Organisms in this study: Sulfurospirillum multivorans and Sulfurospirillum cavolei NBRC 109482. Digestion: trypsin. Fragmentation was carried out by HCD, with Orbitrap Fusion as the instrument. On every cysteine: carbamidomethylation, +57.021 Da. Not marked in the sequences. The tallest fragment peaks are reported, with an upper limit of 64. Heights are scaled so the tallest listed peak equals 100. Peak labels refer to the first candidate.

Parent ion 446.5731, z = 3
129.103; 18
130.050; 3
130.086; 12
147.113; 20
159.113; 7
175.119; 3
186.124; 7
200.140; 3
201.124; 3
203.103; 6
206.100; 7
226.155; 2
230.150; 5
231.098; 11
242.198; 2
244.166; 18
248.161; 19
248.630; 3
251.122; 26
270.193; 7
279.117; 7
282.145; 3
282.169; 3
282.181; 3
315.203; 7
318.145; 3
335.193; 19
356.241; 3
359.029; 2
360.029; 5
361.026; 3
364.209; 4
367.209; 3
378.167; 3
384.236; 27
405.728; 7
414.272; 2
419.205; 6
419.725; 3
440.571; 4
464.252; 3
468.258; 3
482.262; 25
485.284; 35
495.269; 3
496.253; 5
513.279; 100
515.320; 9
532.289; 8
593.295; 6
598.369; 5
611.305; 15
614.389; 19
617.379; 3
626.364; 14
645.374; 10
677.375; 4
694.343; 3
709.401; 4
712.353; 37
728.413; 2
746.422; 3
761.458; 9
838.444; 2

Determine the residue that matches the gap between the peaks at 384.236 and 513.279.
The residue mass of glutamate (E) is 129.043, which matches the gap of 129.043.

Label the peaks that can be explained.
147.113 y1, 248.161 y2, 335.193 y3, 482.262 y4, 611.305 y5, 712.353 y6, 270.193 b2, 384.236 b3, 513.279 b4, 626.364 b5, 364.209 b6++, 129.103 y1-H2O, 130.086 y1-NH3, 230.150 y2-H2O, 464.252 y4-H2O, 593.295 y5-H2O, 694.343 y6-H2O, 367.209 b3-NH3, 495.269 b4-H2O, 496.253 b4-NH3, 248.630 b4-NH3++, 709.401 b6-H2O, 838.444 b7-H2O, 419.725 b7-H2O++, 242.198 a2, 356.241 a3, 485.284 a4, 598.369 a5, 440.571 p-H2O+++, 203.103 internal TE-CO, 231.098 internal TE, 378.167 internal TEF

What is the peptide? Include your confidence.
{"RINELTEFSTK": "99%"}
Further peaks fit a co-eluting peptide: MFVTVAPK (2+), giving 244.166 y2, 279.117 b2, 315.203 y3, 414.272 y4, 515.320 y5, 614.389 y6, 761.458 y7